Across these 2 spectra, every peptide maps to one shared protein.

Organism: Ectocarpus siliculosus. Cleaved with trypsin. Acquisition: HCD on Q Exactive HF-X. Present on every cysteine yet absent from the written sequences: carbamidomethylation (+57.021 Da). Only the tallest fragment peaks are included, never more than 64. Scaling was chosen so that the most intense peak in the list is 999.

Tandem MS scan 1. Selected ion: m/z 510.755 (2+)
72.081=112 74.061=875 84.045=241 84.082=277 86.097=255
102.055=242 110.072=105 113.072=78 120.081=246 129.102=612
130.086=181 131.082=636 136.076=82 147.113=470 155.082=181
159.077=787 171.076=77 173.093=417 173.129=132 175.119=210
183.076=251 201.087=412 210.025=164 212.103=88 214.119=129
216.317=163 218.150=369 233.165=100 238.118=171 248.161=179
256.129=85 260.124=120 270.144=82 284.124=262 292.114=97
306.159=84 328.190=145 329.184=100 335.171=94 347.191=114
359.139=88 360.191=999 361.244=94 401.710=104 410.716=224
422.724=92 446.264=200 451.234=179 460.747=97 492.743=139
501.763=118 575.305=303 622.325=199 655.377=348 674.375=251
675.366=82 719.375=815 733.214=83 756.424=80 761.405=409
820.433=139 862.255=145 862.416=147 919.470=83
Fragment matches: 147.113: y1, 248.161: y2, 361.244: y3, 622.325: y5, 719.375: y6, 360.191: y6^2, 410.716: y7^2, 201.087: b2, 129.102: y1-H2O, 130.086: y1-NH3, 655.377: y6-CH4SO, 328.190: y6-CH4SO^2, 756.424: y7-CH4SO, 401.710: y7-H2O^2, 183.076: b2-H2O, 284.124: b3-H2O, 102.055: a1, 173.093: a2, 270.144: internal ATP, 359.139: internal PNM(+15.99), 74.061: imm T, 84.045: imm E-H2O, 84.082: imm K-NH3, 86.097: imm L/I
Match: EATPNM(+15.99)LTK [very strong, 99%]

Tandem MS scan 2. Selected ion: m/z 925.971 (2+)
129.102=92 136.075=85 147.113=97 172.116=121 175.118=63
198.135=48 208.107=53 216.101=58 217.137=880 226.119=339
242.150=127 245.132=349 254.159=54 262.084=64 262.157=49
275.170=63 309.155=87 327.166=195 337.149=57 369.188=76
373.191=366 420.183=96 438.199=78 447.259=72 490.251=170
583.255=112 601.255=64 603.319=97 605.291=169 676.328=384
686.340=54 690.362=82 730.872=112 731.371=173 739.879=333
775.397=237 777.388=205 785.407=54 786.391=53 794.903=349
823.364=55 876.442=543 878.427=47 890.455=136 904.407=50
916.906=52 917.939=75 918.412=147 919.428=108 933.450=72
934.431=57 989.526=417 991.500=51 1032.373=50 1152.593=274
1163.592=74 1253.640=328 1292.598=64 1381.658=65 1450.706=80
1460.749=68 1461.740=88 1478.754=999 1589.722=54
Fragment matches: 147.113: y1, 275.170: y3, 605.291: y6, 676.328: y7, 775.397: y8, 876.442: y9, 989.526: y10, 1152.593: y11, 1253.640: y12, 1478.754: y14, 739.879: y14^2, 245.132: b2, 373.191: b3, 129.102: y1-H2O, 1460.749: y14-H2O, 730.872: y14-H2O^2, 731.371: y14-NH3^2, 794.903: y15-H2O^2, 217.137: a2, 226.119: internal QP, 242.150: internal IQ, 309.155: internal PQT-H2O, 327.166: internal PQT, 603.319: internal PQTYL, 136.075: imm Y, 1461.740: y14-H2O M+1
Match: MIQPQTYLTVADNTGAK [very strong, 99%]

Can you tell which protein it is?
50S ribosomal protein L14 (rpl14, D1J742).

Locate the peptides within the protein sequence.
MIQPQTYLTVADNTGAK (1-17), EATPNMLTK (44-52).

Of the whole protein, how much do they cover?
26 out of 121 residues (21%).